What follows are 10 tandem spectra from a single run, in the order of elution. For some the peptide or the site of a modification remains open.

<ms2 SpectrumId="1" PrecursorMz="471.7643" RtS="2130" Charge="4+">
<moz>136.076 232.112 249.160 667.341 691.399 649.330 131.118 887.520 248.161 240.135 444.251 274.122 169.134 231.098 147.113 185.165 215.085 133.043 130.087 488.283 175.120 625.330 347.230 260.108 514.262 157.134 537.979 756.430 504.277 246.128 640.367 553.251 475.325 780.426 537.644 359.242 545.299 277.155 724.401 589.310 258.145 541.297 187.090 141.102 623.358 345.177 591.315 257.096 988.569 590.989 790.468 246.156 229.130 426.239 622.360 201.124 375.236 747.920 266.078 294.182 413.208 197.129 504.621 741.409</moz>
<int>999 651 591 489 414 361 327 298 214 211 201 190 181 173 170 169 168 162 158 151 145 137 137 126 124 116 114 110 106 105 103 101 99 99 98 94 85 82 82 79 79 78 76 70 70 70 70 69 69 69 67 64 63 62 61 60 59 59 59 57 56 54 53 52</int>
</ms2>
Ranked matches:
  LC[+57.0215]VLH[+15.9949]EKTPVSEKVTK, more likely than not, 70%
Marked peaks:
130.09	y1-NH3
133.04	immonium C(cam)
147.11	y1
246.13	a2
248.16	y2
274.12	b2
345.18	internal-SEK
347.23	y3
475.33	y4
504.62	y13+++
537.64	y14+++
537.98	y14+++ M+1
541.30	internal-PVSEK
590.99	y15+++
623.36	y11++
640.37	internal-PVSEKV
691.40	y6
747.92	y13-NH3++
756.43	y13++
790.47	y7
887.52	y8
988.57	y9

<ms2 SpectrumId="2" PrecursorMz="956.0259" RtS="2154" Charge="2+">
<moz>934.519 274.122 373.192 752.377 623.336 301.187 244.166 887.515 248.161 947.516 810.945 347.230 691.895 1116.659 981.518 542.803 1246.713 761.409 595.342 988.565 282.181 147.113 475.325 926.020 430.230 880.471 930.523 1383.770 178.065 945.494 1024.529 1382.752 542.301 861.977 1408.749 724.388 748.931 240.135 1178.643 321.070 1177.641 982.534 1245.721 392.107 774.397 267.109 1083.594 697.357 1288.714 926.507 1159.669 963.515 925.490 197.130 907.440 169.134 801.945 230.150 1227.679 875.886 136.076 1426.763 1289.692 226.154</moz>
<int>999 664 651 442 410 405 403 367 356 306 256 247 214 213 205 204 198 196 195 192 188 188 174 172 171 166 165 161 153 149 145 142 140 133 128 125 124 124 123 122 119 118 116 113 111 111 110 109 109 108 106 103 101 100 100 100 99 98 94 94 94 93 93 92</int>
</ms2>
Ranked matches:
  LC[+57.0215]VLHEKTPVSEK[+43.0058]VTK, less likely, 35%
  LC[+57.0215]VLHEK[+43.0058]TPVSEKVTK, less likely, 10%
Marked peaks under the best match:
147.11	y1
169.13	internal-PV-CO
197.13	internal-PV
230.15	y2-H2O
248.16	y2
267.11	internal-HE
274.12	b2
347.23	y3
373.19	b3
595.34	a5
623.34	b5
697.36	b12++
752.38	b6
774.40	b13-NH3++
810.95	y14-NH3++
880.47	b7
930.52	y8
947.52	parent-NH3++
963.52	b8-H2O
981.52	b8
1159.67	y10
1177.64	b10
1178.64	b10 M+1
1288.71	y11
1408.75	y12-NH3

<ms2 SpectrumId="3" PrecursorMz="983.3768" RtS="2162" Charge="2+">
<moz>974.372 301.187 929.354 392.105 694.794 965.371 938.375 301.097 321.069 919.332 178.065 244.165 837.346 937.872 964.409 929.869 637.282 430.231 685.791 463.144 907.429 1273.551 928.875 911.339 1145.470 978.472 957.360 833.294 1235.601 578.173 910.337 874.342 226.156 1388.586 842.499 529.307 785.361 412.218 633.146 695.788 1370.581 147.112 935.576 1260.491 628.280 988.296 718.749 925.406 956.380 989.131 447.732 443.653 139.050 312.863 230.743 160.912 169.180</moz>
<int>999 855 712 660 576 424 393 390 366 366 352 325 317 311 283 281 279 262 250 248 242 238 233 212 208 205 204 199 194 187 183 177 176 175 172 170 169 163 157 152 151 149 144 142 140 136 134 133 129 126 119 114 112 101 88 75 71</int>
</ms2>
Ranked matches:
  C[+57.0215]C[+57.0215]AADDKEAC[+57.0215]FAVEGPK with a calcium ion in place of two protons (+37.947 Da) (unlocalised), highly likely, 90%
Marked peaks:
147.11	y1
226.16	y2-H2O
244.17	y2
301.19	y3
321.07	b2
392.11	b3
412.22	y4-H2O
430.23	y4
463.14	b4
529.31	y5
578.17	b5
628.28	y11-H2O++
637.28	y11++
685.79	y12-H2O++
694.79	y12++
833.29	b14++
907.43	y8
910.34	b16++
974.37	parent-H2O++
978.47	y9
988.30	b8
1145.47	y10
1273.55	y11
1370.58	y12-H2O
1388.59	y12

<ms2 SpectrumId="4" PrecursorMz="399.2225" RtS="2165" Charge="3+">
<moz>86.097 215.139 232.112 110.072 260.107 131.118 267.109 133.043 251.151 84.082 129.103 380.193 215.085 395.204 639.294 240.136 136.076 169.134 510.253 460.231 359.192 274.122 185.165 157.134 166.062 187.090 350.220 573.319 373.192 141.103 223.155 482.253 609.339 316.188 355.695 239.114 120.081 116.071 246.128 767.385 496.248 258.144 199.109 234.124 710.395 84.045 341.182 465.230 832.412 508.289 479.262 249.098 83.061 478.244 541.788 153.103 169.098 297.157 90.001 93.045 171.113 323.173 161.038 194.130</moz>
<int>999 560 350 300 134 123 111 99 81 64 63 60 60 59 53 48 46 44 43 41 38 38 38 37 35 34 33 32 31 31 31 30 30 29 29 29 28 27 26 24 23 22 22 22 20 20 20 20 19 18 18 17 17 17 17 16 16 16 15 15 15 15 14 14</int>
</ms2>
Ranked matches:
  LC[+57.0215]VLHEKTPV, almost certain, 99%
Explained intensity: 79%; Backbone bonds with an ion: 7 of 9; Residues whose order the peaks leave open: E6-K7, P9-V10
Marked peaks:
84.05	immonium E-H2O
84.08	immonium K-NH3
86.10	immonium L/I
110.07	immonium H
133.04	immonium C(cam)
171.11	internal-TP-CO
199.11	internal-TP
215.14	y2
223.16	internal-LH-CO
232.11	internal-C[+57.0215]V-CO
239.11	internal-HE-CO
240.14	internal-EK-H2O
246.13	a2
249.10	internal-HE-H2O
251.15	internal-LH
258.14	internal-EK
260.11	internal-C[+57.0215]V
267.11	internal-HE
274.12	b2
316.19	y3
341.18	internal-EKT-H2O
350.22	internal-VLH
355.70	y6++
359.19	internal-EKT
373.19	b3
380.19	internal-LHE
395.20	internal-HEK
479.26	internal-VLHE
482.25	b8-H2O++
496.25	internal-HEKT
508.29	internal-LHEK
510.25	internal-C[+57.0215]VLH
541.79	y9++
573.32	y5
710.40	y6

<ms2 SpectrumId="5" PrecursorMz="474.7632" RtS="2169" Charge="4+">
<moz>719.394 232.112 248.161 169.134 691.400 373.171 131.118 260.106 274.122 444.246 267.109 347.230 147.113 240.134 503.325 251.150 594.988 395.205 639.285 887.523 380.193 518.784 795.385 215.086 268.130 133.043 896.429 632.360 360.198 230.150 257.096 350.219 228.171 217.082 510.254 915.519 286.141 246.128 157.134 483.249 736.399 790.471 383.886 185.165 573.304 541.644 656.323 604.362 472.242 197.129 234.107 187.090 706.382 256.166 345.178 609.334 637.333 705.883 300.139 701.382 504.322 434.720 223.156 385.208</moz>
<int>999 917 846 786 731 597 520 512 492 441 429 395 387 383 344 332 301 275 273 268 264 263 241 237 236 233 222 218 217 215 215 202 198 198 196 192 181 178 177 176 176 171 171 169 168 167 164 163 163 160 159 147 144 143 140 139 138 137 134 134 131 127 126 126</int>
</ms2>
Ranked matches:
  LC[+57.0215]VLHEKTPVSEK[+27.9949]VTK, highly likely, 85%
Explained intensity: 40%; Backbone bonds with an ion: 10 of 15; Residues whose order the peaks leave open: V3-L4, H5-T8, P9-V10
Marked peaks:
133.04	immonium C(cam)
147.11	y1
230.15	y2-H2O
246.13	a2
248.16	y2
274.12	b2
347.23	y3
350.22	internal-VLH
360.20	y6++
373.17	internal-SEK[+27.9949]
380.19	internal-LHE
385.21	internal-EK[+27.9949]V
395.21	internal-HEK
472.24	internal-VSEK[+27.9949]
503.33	y4
541.64	y14+++
594.99	y15+++
632.36	y5
701.38	y6-H2O
705.88	y12++
706.38	y12++ M+1
719.39	y6
915.52	y8

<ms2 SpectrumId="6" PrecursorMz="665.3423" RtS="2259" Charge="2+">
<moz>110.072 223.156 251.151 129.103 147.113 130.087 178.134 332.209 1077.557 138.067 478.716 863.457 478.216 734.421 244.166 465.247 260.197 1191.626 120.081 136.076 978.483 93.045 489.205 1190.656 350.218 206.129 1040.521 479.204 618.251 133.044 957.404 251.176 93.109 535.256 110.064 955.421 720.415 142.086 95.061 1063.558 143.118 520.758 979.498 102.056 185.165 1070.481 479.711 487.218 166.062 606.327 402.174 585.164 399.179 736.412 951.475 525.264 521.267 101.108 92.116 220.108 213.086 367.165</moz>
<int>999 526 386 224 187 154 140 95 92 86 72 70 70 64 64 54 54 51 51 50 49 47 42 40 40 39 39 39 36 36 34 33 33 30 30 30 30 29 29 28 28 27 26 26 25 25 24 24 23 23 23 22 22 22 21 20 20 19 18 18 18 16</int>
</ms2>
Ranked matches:
  HLVDEPQNLIK with an aluminium ion in place of three protons (+23.958 Da) (unlocalised), highly likely, 90%
Marked peaks:
101.11	immonium K
110.07	immonium H
129.10	y1-H2O
130.09	y1-NH3
147.11	y1
223.16	a2
251.15	b2
260.20	y2
332.21	b3-H2O
350.22	b3
465.25	b4
479.20	b8++
618.25	b5
957.40	b8
1070.48	b9

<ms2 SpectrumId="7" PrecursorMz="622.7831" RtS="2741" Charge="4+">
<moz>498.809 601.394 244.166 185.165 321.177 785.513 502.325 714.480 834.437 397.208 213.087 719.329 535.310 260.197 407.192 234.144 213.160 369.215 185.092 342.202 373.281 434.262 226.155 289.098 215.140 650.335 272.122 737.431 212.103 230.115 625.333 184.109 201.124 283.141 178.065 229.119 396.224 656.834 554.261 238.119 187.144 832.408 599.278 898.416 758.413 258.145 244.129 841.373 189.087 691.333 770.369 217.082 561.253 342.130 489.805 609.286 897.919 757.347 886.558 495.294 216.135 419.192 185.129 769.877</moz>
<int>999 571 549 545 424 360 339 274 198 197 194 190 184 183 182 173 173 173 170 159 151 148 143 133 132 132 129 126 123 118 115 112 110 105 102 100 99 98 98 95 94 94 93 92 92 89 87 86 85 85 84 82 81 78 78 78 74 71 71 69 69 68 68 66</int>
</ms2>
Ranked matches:
  YN[+0.9840]GVFQEC[+57.0215]C[+57.0215]QAEDKGAC[+57.0215]LLPK, less likely, 25%
Marked peaks:
226.16	y2-H2O
244.17	y2
656.83	y12-NH3++
758.41	y7

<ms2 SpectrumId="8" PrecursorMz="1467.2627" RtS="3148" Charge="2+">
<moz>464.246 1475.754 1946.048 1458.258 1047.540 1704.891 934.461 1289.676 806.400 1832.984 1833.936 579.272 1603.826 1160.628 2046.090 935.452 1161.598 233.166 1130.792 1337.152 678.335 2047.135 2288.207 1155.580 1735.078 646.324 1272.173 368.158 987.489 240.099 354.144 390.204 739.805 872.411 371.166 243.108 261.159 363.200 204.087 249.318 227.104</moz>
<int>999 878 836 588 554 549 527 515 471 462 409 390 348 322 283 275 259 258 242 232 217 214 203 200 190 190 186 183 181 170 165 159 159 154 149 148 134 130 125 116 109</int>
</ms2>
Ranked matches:
  FLEQQNQVLQ[+0.9840]TKWELLQQVDTSTR, more likely than not, 80%
  FLEQQNQVLQTKWELLQQVDTSTR as its M+1 isotope, less likely, 15%
Marked peaks under the best match:
233.17	a2
243.11	internal-QN
261.16	b2
363.20	y3
371.17	internal-QQN
390.20	b3
464.25	y4
579.27	y5
646.32	b5
678.34	y6
806.40	y7
934.46	y8
987.49	b8
1047.54	y9
1160.63	y10
1289.68	y11
1458.26	parent-H2O++
1475.75	y12
1603.83	y13
1704.89	y14
1833.94	y15
2046.09	y17
2288.21	y19

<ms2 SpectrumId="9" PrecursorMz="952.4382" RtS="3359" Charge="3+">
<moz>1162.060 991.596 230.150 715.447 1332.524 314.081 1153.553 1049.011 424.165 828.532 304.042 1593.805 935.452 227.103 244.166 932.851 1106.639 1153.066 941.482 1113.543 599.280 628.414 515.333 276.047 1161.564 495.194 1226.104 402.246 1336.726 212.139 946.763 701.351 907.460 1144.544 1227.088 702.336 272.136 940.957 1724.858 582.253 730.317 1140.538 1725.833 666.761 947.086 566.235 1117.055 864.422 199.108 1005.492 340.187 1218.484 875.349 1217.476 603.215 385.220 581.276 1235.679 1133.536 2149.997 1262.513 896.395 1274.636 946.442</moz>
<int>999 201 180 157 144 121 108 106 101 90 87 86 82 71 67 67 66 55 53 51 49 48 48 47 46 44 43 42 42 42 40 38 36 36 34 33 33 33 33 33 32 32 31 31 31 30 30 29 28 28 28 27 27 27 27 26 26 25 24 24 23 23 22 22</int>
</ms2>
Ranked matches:
  C[+39.9949]C[+57.0215]TKPESERMPC[+57.0215]TEDYLSLILNR, highly likely, 90%
Explained intensity: 71%; Backbone bonds with an ion: 18 of 22; Residues whose order the peaks leave open: C1-C2, P11-C12, L21-R23
Marked peaks:
199.11	internal-PE-CO
212.14	internal-TK-H2O
227.10	internal-PE
230.15	internal-TK
272.14	y2-NH3
276.05	a2
304.04	b2
385.22	y3-NH3
402.25	y3
515.33	y4
566.24	b9++
599.28	internal-PESER
628.41	y5
715.45	y6
730.32	internal-PESERM
828.53	y7
875.35	b14++
932.85	b15++
940.96	y15++
946.44	parent-H2O+++
946.76	parent-NH3+++
991.60	y8
1005.49	y16++
1049.01	y17++
1106.64	y9
1113.54	y18++
1153.07	y19-H2O++
1153.55	y19-NH3++
1162.06	y19++
1226.10	y20++
1235.68	y10
1262.51	b10
1336.73	y11
1593.81	y13
1724.86	y14

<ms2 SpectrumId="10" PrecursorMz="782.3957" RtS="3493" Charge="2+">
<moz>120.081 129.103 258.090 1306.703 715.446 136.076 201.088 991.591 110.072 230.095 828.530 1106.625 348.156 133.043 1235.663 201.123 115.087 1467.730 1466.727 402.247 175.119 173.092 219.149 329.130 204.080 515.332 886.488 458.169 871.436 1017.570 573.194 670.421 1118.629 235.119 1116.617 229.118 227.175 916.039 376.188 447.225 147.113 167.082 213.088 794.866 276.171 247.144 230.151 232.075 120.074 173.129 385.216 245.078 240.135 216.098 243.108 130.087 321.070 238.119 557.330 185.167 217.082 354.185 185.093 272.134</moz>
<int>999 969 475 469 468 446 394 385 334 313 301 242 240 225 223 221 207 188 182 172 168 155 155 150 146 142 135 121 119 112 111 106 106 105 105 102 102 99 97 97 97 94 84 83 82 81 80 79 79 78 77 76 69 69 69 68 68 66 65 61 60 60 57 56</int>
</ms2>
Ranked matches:
  PC[+57.0215]AEDYLSLILNR, almost certain, 99%
Explained intensity: 42%; Backbone bonds with an ion: 10 of 12; Residues whose order the peaks leave open: S8-L9, L11-N12
Marked peaks:
133.04	immonium C(cam)
136.08	immonium Y
175.12	y1
230.10	a2
258.09	b2
272.13	y2-NH3
329.13	b3
385.22	y3-NH3
402.25	y3
458.17	b4
515.33	y4
573.19	b5
715.45	y6
828.53	y7
991.59	y8
1106.63	y9
1235.66	y10
1306.70	y11
1466.73	y12
1467.73	y12 M+1

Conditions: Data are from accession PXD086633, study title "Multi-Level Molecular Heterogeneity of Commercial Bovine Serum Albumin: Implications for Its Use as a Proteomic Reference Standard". Taxonomy: Bos taurus. Sample conditions: material: commercial serum albumin preparation; commercial source: VWR; extract: reduced, carbamidomethylated, trypsin digest. Digestion of the proteins employed trypsin. Measured on Q Exactive (HCD).